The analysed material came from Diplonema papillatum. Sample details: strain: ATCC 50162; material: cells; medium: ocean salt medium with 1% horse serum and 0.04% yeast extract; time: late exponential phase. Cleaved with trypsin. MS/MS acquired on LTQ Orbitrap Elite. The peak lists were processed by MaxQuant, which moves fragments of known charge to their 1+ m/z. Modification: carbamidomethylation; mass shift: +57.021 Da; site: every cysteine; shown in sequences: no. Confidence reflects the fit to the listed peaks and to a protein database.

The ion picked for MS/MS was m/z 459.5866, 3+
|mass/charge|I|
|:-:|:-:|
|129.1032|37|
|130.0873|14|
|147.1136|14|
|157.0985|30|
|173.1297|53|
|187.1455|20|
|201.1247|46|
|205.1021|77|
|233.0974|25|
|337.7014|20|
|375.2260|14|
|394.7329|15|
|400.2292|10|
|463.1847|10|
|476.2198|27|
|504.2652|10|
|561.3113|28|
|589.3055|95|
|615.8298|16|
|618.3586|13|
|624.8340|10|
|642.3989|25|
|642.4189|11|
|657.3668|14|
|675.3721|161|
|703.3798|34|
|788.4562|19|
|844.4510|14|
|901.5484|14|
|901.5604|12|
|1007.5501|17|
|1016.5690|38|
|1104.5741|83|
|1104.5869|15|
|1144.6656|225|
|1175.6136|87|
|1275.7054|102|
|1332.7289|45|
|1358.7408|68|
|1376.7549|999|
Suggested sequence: TMKDILGDKVEK [99%]
Mods: none | Monoisotopic mass: 1375.7381 Da | From protein: Heat shock protein 90 (HSP-90, Q8I8Z4) | Observed mass: 1375.738 Da | Order not fixed by the main ion series: G7-K9, V10-E11
Peak labels: y1-18 at 129.1032, y1-17 at 130.0873, y1 at 147.1136, a2 at 205.1021, b2 at 233.0974, y3 at 375.2260, y7^2+ at 394.7329, b4 at 476.2198, a5 at 561.3113, b5 at 589.3055, b11^2+ at 615.8298, y6-18 at 657.3668, y6 at 675.3721, y7 at 788.4562, y8 at 901.5484, y9 at 1016.5690, y10 at 1144.6656, y11 at 1275.7054, p at 1376.7549